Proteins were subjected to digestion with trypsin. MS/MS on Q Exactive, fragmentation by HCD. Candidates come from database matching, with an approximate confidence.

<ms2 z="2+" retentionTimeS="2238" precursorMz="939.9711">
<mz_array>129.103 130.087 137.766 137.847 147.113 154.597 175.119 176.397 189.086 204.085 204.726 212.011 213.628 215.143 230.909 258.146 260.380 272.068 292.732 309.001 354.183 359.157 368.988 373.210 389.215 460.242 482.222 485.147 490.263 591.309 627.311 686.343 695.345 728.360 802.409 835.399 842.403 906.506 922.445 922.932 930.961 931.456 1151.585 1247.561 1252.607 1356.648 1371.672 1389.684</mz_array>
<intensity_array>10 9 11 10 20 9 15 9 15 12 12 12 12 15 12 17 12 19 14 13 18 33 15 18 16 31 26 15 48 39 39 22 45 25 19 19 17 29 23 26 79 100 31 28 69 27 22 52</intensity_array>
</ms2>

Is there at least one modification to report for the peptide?
No, none.

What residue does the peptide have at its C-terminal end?
Lysine, i.e. K.

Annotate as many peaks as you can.
| m/z | ion |
|---|---|
| 147.113 | y1 +K |
| 389.215 | y3 +NQ |
| 490.263 | y4 +T |
| 591.309 | y5 +T |
| 906.506 | y8 +TTL |
| 1151.585 | y10 +NM |
| 1252.607 | y11 +T |
| 802.409 | y14 2+ +TLH |
| 189.086 | b2 +ST |
| 627.311 | b6 |
| 728.360 | b7 +T |
| 842.403 | b8 +N |
| 1389.684 | b13 |
| 695.345 | b13 2+ |
| 129.103 | y1-H2O |
| 130.087 | y1-NH3 |
| 258.146 | y2-NH3 |
| 359.157 | b4-H2O |
| 1371.672 | b13-H2O |
| 686.343 | b13-H2O 2+ |
| 930.961 | p-H2O 2+ |
| 931.456 | p-NH3 2+ |

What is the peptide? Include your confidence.
STSTLHTNMTTLTTNQK [99%]